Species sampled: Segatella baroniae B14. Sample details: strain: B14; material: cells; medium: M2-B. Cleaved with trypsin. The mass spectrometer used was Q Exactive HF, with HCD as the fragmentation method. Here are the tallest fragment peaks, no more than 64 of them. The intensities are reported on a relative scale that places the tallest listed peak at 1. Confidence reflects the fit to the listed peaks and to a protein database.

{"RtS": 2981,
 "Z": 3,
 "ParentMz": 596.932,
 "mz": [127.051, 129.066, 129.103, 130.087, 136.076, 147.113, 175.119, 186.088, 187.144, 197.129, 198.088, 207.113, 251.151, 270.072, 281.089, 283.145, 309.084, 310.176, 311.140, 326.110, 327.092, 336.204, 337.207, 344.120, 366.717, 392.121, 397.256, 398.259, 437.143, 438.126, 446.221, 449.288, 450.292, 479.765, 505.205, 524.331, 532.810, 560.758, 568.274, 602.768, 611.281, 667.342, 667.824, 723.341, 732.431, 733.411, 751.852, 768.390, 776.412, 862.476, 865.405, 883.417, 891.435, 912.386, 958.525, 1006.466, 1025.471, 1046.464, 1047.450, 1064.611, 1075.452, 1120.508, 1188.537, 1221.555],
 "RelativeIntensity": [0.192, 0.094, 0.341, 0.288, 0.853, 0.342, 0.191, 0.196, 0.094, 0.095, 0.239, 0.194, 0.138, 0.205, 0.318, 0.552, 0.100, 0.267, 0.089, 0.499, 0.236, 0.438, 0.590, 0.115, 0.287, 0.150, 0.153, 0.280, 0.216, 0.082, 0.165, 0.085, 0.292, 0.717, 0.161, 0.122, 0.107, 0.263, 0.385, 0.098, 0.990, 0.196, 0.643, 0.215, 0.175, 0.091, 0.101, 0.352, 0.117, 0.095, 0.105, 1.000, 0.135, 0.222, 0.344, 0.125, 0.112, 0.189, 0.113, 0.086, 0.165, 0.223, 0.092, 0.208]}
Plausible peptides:
#1 NGDGQ(-17.03)ITNDDRYFYK (0.75)
Fragment matches: 611.281: y9²⁺, 136.076: imm(Y), 667.824: y10²⁺, 326.110: b4-H2O, 147.113: y1, 129.103: y1-H2O, 130.087: y1-NH3, 310.176: y2, 560.758: y8²⁺, 327.092: b4-NH3, 1120.508: y8, 437.143: b5-H2O, 723.341: y11²⁺, 1221.555: y9, 270.072: b3-NH3, 446.221: y6²⁺, 891.435: y6, 1006.466: y7, 776.412: y5, 344.120: b4, 751.852: y12²⁺, 602.768: y9-NH3²⁺, 438.126: b5-NH3